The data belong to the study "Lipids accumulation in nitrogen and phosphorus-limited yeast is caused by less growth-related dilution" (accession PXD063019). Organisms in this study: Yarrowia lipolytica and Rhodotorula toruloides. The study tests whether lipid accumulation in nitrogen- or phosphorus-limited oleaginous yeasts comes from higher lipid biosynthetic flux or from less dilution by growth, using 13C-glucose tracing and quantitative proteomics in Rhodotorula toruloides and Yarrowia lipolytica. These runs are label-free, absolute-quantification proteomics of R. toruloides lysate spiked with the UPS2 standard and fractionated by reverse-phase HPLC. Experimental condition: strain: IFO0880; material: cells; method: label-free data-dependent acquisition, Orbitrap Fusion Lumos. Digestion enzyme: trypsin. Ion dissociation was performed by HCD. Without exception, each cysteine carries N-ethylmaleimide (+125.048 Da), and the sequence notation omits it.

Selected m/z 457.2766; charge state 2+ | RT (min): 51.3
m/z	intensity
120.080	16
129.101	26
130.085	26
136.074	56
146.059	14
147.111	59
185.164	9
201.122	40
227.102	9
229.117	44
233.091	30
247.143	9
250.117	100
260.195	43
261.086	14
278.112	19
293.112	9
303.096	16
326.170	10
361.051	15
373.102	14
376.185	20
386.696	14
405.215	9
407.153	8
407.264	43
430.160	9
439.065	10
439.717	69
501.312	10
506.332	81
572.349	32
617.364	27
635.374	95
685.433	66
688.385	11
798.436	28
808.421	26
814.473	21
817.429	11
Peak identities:
  685.433 y6
  229.117 b2
  201.122 a2
  572.349 y5
  814.473 y7
  501.312 y4
Match: VELANIVR
Probability: 99%
Molecular formula: C40H72N12O12 | Monoisotopic mass: 912.5393 Da | Matched intensity: 18% | Bond coverage: 4 of 7 | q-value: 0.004 | Measured neutral mass: 912.539 Da